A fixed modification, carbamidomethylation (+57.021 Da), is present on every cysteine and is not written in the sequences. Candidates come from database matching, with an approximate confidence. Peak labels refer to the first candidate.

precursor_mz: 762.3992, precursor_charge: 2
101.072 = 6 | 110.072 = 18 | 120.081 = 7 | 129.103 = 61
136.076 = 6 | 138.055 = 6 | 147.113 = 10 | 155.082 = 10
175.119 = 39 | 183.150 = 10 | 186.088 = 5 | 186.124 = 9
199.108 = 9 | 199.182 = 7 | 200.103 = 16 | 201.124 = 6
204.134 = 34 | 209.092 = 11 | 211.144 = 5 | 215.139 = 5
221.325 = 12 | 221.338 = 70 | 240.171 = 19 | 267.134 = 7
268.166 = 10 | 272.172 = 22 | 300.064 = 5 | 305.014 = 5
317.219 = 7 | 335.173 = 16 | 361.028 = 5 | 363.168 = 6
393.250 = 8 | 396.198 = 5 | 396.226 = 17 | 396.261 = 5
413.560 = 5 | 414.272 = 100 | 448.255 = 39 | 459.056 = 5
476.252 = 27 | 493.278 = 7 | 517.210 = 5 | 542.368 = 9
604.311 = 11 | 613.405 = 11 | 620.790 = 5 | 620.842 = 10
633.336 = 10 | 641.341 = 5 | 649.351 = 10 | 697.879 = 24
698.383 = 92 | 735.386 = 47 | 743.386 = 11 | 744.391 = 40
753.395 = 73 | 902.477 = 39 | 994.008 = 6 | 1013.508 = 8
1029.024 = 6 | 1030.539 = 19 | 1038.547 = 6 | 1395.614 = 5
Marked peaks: y4 414.272 | precursor-H2O(2+) 753.395 | y1-H2O 129.103 | y8 902.477 | y2 204.134 | b5-H2O 476.252 | y13(2+) 697.879 | y9 1030.539 | int GPLQ 396.226 | b2-H2O 209.092 | y6 613.405 | b6-H2O 604.311 | y1 147.113 | int GPL 268.166 | y12(2+) 649.351 | y11(2+) 620.842 | y2-H2O 186.124 | y5 542.368 | a2 199.108 | y9-NH3 1013.508 | int PGPLQ 493.278 | y3 317.219 | immonium Q 101.072 | b4-H2O 363.168 | y4-H2O 396.261
Candidate: EPGPLQCEAKPLGK [high]
Mods: only the fixed ones; Elemental formula: C66H110N18O21S; Calculated monoisotopic mass: 1522.7814 Da; Mass error: +1.6 ppm; Bond coverage: 11 of 13; From protein: Histone-lysine N-methyltransferase 2D (KMT2D, O14686); Taxon: Homo sapiens; Observed mass: 1522.784 Da; Residues the ladder does not order: P4-L5, C7-E8

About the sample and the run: The sample material stems from Homo sapiens. Recorded for this sample: material: bladder tissue; method: LC-MS/MS, Q Exactive HF. The digesting enzyme was trypsin. Fragmentation was carried out by HCD.